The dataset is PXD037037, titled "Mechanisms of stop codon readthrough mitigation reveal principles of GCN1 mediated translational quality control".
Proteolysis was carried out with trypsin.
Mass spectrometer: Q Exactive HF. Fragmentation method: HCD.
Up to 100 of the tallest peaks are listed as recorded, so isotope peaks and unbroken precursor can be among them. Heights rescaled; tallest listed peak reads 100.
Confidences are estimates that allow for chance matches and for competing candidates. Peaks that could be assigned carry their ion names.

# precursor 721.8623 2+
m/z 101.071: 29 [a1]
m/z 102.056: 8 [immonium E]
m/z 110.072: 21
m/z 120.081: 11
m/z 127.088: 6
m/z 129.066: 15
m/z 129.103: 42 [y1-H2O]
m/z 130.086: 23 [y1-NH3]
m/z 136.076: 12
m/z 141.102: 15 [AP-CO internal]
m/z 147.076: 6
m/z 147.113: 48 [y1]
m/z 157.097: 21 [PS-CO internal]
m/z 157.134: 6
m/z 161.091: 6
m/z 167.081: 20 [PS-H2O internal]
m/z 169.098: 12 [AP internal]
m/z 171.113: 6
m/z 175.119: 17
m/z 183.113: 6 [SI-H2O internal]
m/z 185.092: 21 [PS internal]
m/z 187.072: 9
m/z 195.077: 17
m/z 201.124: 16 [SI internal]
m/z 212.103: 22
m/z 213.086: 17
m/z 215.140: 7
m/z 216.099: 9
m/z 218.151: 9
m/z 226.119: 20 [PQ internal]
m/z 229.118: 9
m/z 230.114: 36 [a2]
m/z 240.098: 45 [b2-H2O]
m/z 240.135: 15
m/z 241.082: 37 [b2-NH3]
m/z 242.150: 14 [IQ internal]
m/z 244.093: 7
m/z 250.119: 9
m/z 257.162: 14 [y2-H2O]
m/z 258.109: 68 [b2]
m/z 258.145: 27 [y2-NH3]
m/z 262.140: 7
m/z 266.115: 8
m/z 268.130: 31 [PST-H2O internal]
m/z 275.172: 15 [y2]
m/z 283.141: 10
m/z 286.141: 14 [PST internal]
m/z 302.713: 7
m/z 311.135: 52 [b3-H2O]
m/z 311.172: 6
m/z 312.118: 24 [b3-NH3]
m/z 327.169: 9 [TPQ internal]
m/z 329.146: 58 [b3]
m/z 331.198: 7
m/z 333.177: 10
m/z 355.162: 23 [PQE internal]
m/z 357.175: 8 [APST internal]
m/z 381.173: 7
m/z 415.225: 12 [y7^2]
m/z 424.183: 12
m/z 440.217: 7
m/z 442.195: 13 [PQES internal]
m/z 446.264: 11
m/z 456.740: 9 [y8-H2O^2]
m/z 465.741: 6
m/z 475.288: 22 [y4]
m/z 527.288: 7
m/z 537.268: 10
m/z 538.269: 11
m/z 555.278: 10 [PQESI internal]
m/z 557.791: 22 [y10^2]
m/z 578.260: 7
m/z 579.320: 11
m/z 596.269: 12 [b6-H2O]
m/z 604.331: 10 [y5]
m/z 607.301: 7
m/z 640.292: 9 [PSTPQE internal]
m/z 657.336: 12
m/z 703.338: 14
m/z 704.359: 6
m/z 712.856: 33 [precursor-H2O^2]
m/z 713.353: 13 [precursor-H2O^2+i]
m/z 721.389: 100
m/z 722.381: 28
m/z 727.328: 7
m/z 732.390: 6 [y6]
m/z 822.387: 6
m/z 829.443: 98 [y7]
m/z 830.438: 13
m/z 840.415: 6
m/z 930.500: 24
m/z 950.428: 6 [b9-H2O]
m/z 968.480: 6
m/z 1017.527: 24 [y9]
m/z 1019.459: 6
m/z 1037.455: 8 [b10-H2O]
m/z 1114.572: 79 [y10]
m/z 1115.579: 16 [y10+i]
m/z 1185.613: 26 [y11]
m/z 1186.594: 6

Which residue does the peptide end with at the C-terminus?
Lysine (K)

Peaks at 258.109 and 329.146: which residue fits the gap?
The residue matching the gap of 71.037 is alanine (A), residue mass 71.037.

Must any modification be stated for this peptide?
Modifications to report: none.

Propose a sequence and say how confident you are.
#1 QEAPSTPQESIQK: 99%

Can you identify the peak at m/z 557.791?
The signal at m/z 557.791 is annotated y10^2: the last 10 residues (PSTPQESIQK), charge 2+.

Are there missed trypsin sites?
None.

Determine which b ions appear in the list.
b2 and b3.